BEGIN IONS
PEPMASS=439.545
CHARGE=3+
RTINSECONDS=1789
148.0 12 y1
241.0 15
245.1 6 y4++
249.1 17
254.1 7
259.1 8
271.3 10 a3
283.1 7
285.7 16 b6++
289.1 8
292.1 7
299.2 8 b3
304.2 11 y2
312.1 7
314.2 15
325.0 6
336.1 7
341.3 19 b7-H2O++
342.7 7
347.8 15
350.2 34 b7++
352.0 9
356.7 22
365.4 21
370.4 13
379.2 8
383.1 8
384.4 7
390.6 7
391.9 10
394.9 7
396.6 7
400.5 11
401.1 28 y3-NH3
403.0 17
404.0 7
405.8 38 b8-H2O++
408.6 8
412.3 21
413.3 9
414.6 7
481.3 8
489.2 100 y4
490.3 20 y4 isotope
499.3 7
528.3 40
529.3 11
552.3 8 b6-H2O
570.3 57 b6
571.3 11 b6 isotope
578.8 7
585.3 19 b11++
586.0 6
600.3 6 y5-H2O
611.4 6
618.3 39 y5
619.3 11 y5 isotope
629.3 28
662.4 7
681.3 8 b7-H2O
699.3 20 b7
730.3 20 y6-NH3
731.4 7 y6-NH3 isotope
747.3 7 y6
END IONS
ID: AARAAEEEANRE
Conf.: 95%
PTMs: none
Molecular formula: C51H85N19O22
Share of listed intensity explained: 54%
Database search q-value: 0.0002
Source protein: Eukaryotic translation initiation factor 3 subunit A (tif32, O74760)
Protein positions: 797-808
Organism: Schizosaccharomyces pombe
Precursor neutral mass: 1315.613 Da

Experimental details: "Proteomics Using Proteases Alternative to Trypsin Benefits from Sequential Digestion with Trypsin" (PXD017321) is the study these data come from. Sampled organism(s): Schizosaccharomyces pombe OY26. Recorded for this sample: strain: oy26; material: whole cell lysate; extract: in-gel digest with GluC. Enzymatic digestion was performed using Glu-C. Tandem mass spectra were obtained on LTQ Orbitrap Elite by means of CID fragmentation. Expect fragment mass errors of up to 0.5 m/z.